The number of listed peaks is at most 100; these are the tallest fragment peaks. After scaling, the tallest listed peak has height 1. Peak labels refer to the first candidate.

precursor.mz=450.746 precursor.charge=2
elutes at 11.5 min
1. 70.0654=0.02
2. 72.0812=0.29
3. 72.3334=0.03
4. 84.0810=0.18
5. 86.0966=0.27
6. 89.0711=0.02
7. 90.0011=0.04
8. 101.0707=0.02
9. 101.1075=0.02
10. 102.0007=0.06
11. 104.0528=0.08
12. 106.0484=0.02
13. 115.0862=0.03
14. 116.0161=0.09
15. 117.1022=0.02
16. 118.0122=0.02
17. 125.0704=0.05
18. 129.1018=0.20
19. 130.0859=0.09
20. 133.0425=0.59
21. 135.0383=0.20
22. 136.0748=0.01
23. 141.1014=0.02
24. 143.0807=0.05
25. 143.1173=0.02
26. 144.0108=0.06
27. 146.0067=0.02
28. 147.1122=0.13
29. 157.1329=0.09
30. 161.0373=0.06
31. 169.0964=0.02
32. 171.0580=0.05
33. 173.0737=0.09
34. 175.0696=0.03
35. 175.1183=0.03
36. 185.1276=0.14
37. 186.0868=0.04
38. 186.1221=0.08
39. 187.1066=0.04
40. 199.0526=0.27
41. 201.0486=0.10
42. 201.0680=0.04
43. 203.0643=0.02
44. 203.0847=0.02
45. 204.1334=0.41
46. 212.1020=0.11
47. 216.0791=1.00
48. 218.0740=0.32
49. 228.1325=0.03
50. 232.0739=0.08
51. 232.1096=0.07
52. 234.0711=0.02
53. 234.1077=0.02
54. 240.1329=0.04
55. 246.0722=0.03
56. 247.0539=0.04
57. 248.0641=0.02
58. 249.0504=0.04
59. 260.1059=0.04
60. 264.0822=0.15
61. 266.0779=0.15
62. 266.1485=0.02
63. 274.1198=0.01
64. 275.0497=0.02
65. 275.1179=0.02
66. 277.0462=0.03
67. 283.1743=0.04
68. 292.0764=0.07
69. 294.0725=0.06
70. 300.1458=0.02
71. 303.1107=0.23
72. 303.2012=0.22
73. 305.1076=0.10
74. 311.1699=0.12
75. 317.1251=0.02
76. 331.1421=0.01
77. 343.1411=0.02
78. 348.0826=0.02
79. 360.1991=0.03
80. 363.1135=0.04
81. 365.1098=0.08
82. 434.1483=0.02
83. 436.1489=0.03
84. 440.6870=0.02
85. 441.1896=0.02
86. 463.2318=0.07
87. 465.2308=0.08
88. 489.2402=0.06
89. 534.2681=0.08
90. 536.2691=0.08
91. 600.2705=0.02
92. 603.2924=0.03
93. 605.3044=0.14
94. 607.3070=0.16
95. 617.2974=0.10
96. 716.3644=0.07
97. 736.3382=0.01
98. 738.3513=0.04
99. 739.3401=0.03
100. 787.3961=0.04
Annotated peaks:
mz,ion
72.0812,Imm-V
86.0966,Imm-L/I
101.0707,Imm-Q
157.1329,a2
175.1183,y1
185.1276,b2
300.1458,y5-H2O^2
360.1991,y3
489.2402,y4
600.2705,y5-NH3
617.2974,y5
716.3644,y6
787.3961,y7
Best hit: IAVQEANR
Assignment confidence: 0.90
Lower-ranked matches: none found
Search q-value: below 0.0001; Protein's organism: Nitrospira moscoviensis

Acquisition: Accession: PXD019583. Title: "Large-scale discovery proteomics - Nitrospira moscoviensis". The material is from Nitrospira moscoviensis. Experimental condition: run type: fraction series; strain: M-1; genome: NZ_CP011801.1; material: cells; medium: NOB mineral salts medium with nitrite; setting: membrane bioreactor, steady state; extract: soluble protein fraction, high pH reversed-phase fractionated; fraction: high pH fraction 8. Enzyme: trypsin. The instrument was Q Exactive.